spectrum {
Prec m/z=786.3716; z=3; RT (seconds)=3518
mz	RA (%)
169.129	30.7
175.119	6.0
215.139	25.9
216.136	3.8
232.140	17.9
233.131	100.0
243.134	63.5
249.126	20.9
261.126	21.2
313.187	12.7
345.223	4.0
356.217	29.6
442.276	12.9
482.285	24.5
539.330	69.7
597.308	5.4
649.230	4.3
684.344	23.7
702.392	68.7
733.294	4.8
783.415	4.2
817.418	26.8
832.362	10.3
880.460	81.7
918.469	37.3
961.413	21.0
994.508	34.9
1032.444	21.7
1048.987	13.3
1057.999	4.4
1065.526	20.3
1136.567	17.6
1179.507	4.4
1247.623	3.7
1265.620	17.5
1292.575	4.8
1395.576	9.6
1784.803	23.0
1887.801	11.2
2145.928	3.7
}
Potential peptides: {"M[Oxidation]IPSKPM[Dioxidation]C[Carbamidomethyl]VEAFTDYPPLGR": 0.70}
Identified fragments: 175.119: y1, 216.136: int. SK, 232.140: y2, 233.131: a2, 261.126: b2, 313.187: int. PSK, 345.223: y3, 442.276: y4, 539.330: y5, 649.230: int. PM[Dioxidation]C[Carbamidomethyl]VE, 702.392: y6, 733.294: int. PSKPM[Dioxidation]C[Carbamidomethyl], 817.418: y7, 918.469: y8, 1048.987: y18++, 1065.526: y9, 1136.567: y10, 1247.623: y11-H2O, 1265.620: y11, 1292.575: b11, 1784.803: y15

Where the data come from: Taxon: Sordaria macrospora. Sample details: strain: R19027 (wild type); genotype: wild type; genome: PRJNA391581; material: mycelium; time: 7 days; medium: BMM liquid medium; method: trypsin digestion, pH 8. Protein cleavage by trypsin.